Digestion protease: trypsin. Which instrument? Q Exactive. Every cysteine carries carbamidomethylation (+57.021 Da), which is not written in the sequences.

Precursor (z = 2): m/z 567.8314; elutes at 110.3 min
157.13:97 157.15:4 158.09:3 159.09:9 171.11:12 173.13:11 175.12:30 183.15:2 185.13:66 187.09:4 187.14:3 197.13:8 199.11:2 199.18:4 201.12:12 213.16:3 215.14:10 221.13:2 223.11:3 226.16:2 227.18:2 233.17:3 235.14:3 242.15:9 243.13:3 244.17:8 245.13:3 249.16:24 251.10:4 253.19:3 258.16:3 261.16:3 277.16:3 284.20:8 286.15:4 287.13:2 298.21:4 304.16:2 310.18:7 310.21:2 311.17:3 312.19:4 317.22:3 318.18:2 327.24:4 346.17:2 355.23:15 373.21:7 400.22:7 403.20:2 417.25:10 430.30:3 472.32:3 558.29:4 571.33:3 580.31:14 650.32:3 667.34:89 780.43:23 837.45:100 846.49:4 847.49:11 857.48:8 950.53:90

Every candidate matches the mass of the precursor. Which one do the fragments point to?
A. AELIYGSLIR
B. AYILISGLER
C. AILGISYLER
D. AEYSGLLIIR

C (AILGISYLER). A count of matched b and y ions gives 1 for A, 3 for B, 11 for C and 1 for D.

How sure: firm
Fragment matches: 175.12 is y1, 304.16 is y2, 417.25 is y3, 580.31 is y4, 667.34 is y5, 780.43 is y6, 837.45 is y7, 950.53 is y8, 185.13 is b2, 298.21 is b3, 355.23 is b4, 158.09 is y1-NH3, 286.15 is y2-H2O, 287.13 is y2-NH3, 400.22 is y3-NH3, 650.32 is y5-NH3, 157.13 is a2, 327.24 is a4, 171.11 is int. LG, 173.13 is int. IS-CO, 199.18 is int. IL-CO, 201.12 is int. IS, 215.14 is int. LE-CO, 223.11 is int. SY-CO, 227.18 is int. IL, 243.13 is int. LE, 249.16 is int. YL-CO, 251.10 is int. SY, 277.16 is int. YL, 284.20 is int. ILG